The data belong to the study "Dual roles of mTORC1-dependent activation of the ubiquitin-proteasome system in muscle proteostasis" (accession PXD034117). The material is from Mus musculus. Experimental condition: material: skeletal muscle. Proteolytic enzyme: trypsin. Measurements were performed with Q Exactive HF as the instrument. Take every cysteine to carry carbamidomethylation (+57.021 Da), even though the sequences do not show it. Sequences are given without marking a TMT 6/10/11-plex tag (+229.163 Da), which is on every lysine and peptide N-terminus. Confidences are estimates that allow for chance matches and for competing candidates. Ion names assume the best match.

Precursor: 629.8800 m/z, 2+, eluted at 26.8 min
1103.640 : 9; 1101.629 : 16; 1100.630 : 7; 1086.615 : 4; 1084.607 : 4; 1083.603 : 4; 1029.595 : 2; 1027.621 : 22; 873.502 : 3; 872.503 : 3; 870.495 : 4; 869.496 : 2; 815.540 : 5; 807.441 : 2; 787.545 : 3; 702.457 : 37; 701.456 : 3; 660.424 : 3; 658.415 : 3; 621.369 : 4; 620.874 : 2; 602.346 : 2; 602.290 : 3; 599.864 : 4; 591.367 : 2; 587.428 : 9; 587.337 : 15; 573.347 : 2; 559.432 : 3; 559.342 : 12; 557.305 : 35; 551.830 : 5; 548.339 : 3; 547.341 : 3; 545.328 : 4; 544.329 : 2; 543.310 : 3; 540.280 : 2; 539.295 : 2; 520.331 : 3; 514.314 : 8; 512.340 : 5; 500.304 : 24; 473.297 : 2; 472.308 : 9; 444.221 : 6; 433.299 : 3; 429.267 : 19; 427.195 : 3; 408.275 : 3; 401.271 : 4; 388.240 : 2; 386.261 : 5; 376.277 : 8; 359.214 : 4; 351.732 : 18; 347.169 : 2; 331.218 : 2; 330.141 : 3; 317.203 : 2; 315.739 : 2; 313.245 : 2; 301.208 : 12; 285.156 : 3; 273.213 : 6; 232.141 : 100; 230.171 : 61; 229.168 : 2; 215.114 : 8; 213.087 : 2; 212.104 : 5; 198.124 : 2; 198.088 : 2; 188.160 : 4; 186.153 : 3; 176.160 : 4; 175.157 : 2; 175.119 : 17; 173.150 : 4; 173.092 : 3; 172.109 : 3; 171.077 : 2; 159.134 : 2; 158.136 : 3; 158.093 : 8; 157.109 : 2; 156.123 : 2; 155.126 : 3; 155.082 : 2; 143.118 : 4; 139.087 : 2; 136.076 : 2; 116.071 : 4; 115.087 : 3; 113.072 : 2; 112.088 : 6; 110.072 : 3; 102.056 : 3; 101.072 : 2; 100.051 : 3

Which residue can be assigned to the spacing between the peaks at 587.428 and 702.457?
Spacing 115.029 -> aspartate (D), residue mass 115.027.

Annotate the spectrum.
175.119: y1, 232.141: y2, 347.169: y3, 444.221: y4, 557.305: y5, 587.428: b1, 702.457: b2, 815.540: b3, 1027.621: b5, 514.314: b5++, 157.109: y1-H2O, 158.093: y1-NH3, 215.114: y2-NH3, 330.141: y3-NH3, 427.195: y4-NH3, 539.295: y5-H2O, 540.280: y5-NH3, 559.432: a1, 787.545: a3, 620.874: prec-H2O++, 621.369: prec-NH3++, 213.087: int. PD, 112.088: immonium R-NH3, 230.171: tag ion

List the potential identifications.
  KDLPDGR	very strong

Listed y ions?
y1, y2, y3, y4 and y5.

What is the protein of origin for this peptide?
Titin (Ttn, A2ASS6), residues 26431 to 26437.

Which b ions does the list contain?
b1, b2, b3 and b5.

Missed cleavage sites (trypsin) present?
Yes: after K1 (1 in all).